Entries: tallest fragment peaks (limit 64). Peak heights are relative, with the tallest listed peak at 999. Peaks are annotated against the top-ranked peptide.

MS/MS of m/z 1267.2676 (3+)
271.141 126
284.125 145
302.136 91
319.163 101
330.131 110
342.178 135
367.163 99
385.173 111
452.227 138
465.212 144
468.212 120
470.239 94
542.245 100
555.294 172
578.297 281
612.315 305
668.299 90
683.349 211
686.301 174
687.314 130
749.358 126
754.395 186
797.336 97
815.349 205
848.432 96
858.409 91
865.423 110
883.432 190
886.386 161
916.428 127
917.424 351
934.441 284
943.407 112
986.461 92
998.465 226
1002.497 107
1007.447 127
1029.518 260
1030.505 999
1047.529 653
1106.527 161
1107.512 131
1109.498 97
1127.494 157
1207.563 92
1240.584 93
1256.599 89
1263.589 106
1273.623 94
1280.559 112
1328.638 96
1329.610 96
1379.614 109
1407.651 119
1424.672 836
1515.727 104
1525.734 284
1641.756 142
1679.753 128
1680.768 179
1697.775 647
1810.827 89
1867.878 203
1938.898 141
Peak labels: y3 319.163, y5 555.294, y6 612.315, y7 683.349, y8 754.395, y9 883.432, y10 998.465, y11 1127.494, y12 1240.584, y14 1424.672, y15 1525.734, y17 1697.775, y19 1867.878, y20 1938.898, b3 271.141, b4 342.178, b5 470.239, b9 934.441, b10 1047.529, b12 1273.623, y3-NH3 302.136, y9-H2O 865.423, y11-H2O 1109.498, y14-NH3 1407.651, y17-H2O 1679.753, b5-H2O 452.227, b9-H2O 916.428, b9-NH3 917.424, b10-H2O 1029.518, b10-NH3 1030.505, b12-NH3 1256.599, b15-NH3 1515.727, b17-NH3²⁺ 858.409, b20-H2O²⁺ 986.461, b27-NH3²⁺ 1328.638, int(PEG) 284.125, int(AEE) 330.131, int(PEGT) 385.173, int(PHTE) 465.212, int(PSLED) 542.245, int(PHTEI) 578.297, y17-H2O M+1 1680.768
Top candidate: QAAAQPHTEIPEGTTAEEAGIGDTPSLEDEAAGHVTQA 0.99
Mods: none
Calculated monoisotopic mass: 3798.7456 Da
Mass error: +9.3 ppm
Intensity explained: 77%
Observed mass: 3798.781 Da
Order not shown by the fragments: Q1-A3, P6-E9, P11-E12, G13-E18, G20-I21, G22-D23, P25-S26, H34-V35, T36-A38

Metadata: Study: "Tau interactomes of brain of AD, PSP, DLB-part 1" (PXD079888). Species of origin: Homo sapiens. Sample conditions: material: postmortem brain; clinical group: progressive supranuclear palsy; treatment: pull-down with T18 anti-misfolded tau antibody. Digestion of the proteins employed trypsin. Instrument: Q Exactive, HCD.